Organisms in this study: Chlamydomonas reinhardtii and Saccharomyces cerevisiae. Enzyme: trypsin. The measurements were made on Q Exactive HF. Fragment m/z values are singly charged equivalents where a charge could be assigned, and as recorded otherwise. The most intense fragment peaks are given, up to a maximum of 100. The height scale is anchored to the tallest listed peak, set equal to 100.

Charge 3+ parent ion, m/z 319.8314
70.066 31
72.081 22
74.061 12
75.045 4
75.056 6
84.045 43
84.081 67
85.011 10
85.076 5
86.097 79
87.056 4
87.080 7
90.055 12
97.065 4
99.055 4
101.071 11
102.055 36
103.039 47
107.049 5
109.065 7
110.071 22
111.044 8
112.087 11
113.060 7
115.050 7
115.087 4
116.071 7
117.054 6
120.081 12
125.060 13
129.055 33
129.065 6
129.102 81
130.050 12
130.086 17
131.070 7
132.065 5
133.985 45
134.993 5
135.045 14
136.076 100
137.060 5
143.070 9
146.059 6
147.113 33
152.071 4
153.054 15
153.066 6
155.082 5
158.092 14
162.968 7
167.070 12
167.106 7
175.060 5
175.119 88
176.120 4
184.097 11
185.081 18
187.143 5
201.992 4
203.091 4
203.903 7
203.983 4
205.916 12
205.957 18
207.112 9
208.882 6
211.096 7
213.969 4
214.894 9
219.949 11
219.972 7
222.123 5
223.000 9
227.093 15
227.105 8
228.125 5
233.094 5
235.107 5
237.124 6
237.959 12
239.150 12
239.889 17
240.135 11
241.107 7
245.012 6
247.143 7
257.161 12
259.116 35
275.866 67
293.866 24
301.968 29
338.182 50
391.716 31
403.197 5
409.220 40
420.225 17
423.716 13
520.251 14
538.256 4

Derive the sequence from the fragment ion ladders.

A precursor at m/z 319.8314 with charge 3+ means a neutral mass of 956.472 Da.

Stepping through the y ions from the C-terminus, beginning from water plus a proton (19.018):
y1 175.119: +156.101 = R
y2 338.182: +163.063 = Y
y3 409.220: +71.038 = A
y4 538.256: +129.036 = E
Remainder from the last y ion to MH+: 419.22 = a gap that this step does not resolve

b series, N-terminal residue first, counted from a proton (1.007):
b2 257.161: +256.154 = tentatively K + Q, order unknown
b3 420.225: +163.064 = Y

That gives {256.154}YEAYR; these steps do not settle the rest.

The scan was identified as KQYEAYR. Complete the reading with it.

256.154: KQ, 256.154 by calculation
Peptide mass: 956.472 Da (calculated).

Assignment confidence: 0.99
Annotation:
m/z 84.05: immonium E-18
m/z 84.08: immonium K-17
m/z 101.07: immonium Q
m/z 102.06: immonium E
m/z 112.09: immonium R-17
m/z 120.08: b2-18(2+)
m/z 136.08: immonium Y
m/z 158.09: y1-17
m/z 175.12: y1
m/z 176.12: y1 M+1
m/z 239.15: b2-18
m/z 240.14: b2-17
m/z 257.16: b2
m/z 338.18: y2
m/z 403.20: b3-17
m/z 409.22: y3
m/z 420.23: b3
m/z 520.25: y4-18
m/z 538.26: y4